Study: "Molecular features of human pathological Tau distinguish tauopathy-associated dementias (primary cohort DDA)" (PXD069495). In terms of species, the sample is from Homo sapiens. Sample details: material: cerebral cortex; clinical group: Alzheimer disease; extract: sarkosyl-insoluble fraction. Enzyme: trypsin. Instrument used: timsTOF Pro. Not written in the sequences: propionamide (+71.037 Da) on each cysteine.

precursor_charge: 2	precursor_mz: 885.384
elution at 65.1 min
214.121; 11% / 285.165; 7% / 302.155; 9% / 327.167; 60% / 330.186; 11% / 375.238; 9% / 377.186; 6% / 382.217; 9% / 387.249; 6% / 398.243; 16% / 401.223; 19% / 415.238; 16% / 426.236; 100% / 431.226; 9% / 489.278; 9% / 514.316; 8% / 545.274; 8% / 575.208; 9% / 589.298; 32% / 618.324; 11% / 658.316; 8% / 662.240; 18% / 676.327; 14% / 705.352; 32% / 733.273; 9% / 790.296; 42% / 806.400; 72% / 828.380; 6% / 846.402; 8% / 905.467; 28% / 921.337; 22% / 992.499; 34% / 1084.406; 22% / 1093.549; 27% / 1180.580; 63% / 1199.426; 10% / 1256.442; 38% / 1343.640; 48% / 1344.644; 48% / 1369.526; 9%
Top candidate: VVMALGDYMGASCHAC - almost certain, 99%
Matched intensity: 26%
Protein's organism: Homo sapiens
Residues the ladder does not order: V1-M3, C13-C16
Peak identities: y4+ at 575.208; y5+ at 662.240; y6+ at 733.273; y7+ at 790.296; y8+ at 921.337; y9+ at 1084.406; y10+ at 1199.426; y11+ at 1256.442; y12+ at 1369.526; b3+ at 330.186; b4+ at 401.223; b5+ at 514.316; int. VMA at 302.155; int. VMAL at 415.238